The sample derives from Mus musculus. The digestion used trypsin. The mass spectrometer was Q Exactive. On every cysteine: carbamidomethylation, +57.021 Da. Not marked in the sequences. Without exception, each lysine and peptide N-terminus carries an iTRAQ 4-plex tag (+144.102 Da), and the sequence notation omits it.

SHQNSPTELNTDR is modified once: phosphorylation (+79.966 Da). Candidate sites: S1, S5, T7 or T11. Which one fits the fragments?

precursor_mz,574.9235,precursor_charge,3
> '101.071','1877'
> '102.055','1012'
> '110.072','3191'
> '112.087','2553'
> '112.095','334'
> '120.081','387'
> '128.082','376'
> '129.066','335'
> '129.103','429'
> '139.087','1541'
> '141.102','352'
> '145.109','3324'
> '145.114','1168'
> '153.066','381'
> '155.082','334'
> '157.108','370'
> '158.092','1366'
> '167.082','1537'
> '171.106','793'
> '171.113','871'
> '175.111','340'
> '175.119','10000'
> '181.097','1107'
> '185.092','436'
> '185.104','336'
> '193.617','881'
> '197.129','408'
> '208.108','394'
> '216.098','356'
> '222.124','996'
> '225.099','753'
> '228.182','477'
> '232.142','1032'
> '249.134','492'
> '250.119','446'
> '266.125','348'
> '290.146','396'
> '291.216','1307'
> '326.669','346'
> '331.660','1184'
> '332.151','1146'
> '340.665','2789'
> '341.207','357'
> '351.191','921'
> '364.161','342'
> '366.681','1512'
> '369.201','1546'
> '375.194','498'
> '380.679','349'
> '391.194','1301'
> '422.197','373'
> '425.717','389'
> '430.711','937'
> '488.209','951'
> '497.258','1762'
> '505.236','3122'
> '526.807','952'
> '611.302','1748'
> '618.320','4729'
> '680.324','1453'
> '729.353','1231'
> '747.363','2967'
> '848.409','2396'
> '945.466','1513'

The modification lies on S5, hence SHQNS(ph)PTELNTDR. Localization to S5 is in line with y7 at 848.409 and y8 at 945.466; localization to T7 is not. The signal assigned to b2 at 369.201, b3 at 497.258 and b4 at 611.302 is compatible with S5 and not with S1. Agreement with y4 at 505.236, y5 at 618.320 and y6 at 747.363 is found for S5 but not for T11.

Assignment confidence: high
Explained peaks:
175.119,y1
618.320,y5
145.109,whole tag
110.072,H immonium
505.236,y4
747.363,y6
340.665,b5-H3PO4++
112.087,R-NH3 immonium
848.409,y7
101.071,Q immonium
497.258,b3
611.302,b4
369.201,b2
945.466,y8
680.324,b5-H3PO4
158.092,y1-NH3
391.194,y3
729.353,y6-H2O
232.142,b1
102.055,E immonium
488.209,y4-NH3
351.191,b2-H2O
249.134,b3++
290.146,y2
157.108,y1-H2O
341.207,a2
216.098,internal NT
266.125,internal HQ
185.104,b2++